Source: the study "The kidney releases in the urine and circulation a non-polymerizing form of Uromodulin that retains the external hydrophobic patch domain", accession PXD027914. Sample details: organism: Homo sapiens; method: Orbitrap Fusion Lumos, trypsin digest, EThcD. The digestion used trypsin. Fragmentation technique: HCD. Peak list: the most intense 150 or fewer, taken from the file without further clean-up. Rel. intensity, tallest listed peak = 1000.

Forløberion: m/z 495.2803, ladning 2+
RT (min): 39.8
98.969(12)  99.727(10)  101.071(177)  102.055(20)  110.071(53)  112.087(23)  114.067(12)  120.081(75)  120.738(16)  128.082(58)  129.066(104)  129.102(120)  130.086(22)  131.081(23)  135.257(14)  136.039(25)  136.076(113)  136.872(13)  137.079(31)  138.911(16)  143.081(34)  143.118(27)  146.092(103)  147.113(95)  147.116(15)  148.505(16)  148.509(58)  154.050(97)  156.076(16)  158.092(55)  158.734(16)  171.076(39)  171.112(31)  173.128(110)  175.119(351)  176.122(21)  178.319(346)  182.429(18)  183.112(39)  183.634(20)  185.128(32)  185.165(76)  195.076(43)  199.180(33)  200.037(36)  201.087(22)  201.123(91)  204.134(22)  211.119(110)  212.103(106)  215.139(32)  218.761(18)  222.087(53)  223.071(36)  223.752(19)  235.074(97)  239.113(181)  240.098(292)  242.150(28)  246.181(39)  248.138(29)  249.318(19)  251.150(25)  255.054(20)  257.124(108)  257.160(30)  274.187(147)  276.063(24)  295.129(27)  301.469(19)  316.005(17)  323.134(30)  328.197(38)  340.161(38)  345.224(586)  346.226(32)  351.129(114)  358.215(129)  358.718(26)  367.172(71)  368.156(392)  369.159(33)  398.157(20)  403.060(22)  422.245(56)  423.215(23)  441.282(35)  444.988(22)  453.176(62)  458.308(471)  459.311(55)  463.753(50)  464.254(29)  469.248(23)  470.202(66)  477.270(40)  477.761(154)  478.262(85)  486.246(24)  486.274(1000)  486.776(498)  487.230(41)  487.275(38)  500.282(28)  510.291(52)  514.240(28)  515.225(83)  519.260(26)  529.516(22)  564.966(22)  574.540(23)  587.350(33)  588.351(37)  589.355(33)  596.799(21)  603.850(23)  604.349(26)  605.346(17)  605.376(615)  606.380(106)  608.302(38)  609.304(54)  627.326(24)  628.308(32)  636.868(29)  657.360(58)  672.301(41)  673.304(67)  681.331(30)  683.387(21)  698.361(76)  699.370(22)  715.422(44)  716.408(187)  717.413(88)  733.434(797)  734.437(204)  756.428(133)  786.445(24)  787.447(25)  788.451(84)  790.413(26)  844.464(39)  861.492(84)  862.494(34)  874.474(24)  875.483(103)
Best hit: QQQFLAVR
Probability correct: 0.99
Calculated monoisotopic mass: 988.5454 Da | Error: +0.6 ppm | Matched intensity: 60% | Bond coverage: 7 of 7 | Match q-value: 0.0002 | Stretches of unproven order: none
Annotation: 101.071 -> a1, 112.087 -> immonium R-NH3, 120.081 -> immonium F, 143.118 -> internal-AV-CO, 158.092 -> y1-NH3, 171.112 -> internal-AV, 175.119 -> y1, 176.122 -> y1+i, 185.128 -> internal-LA, 239.113 -> b2-H2O, 240.098 -> b2-NH3, 257.124 -> b2, 257.160 -> y2-NH3, 274.187 -> y2, 328.197 -> y3-NH3, 345.224 -> y3, 346.226 -> y3+i, 367.172 -> b3-H2O, 368.156 -> b3-NH3, 369.159 -> b3-NH3+i, 441.282 -> y4-NH3, 458.308 -> y4, 459.311 -> y4+i, 486.274 -> prec-H2O²⁺, 486.776 -> prec-H2O²⁺+i, 487.275 -> prec-H2O²⁺+2i, 514.240 -> b4-H2O, 515.225 -> b4-NH3, 588.351 -> y5-NH3, 605.376 -> y5, 606.380 -> y5+i, 627.326 -> b5-H2O, 628.308 -> b5-NH3, 698.361 -> b6-H2O, 699.370 -> b6-H2O+i, 716.408 -> y6-NH3, 717.413 -> y6-NH3+i, 733.434 -> y6, 734.437 -> y6+i, 844.464 -> y7-NH3, 861.492 -> y7, 862.494 -> y7+i